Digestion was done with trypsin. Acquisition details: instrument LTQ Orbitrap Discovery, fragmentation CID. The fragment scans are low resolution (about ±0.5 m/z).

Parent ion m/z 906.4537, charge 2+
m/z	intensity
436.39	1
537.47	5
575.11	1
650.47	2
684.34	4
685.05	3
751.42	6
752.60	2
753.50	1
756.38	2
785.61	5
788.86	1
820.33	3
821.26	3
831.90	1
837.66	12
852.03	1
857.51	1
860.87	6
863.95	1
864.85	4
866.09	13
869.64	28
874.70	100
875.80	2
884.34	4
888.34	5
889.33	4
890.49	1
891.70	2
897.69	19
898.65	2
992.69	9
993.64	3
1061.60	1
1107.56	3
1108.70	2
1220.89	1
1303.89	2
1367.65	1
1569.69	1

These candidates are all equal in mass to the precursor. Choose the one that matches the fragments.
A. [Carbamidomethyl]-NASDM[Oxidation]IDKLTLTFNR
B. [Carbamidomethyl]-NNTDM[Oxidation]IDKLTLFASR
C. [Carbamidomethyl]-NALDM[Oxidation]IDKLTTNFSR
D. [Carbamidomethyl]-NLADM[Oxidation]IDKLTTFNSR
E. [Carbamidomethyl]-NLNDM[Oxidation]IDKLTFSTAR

It is A, [Carbamidomethyl]-NASDM[Oxidation]IDKLTLTFNR. Matches (b and y ions) = 15 for A, 1 for B, 3 for C, 1 for D and 2 for E.

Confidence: 0.85
Peak annotations:
- 436.39: y(3)
- 537.47: y(4)
- 650.47: y(5)
- 684.34: y(11)(2+)
- 751.42: y(6)
- 752.60: y(6) 13C
- 785.61: y(13)(2+)
- 820.33: b(7)
- 821.26: y(14)(2+)
- 897.69: parent-H2O(2+)
- 992.69: y(8)
- 993.64: y(8) 13C
- 1061.60: b(9)
- 1107.56: y(9)
- 1108.70: y(9) 13C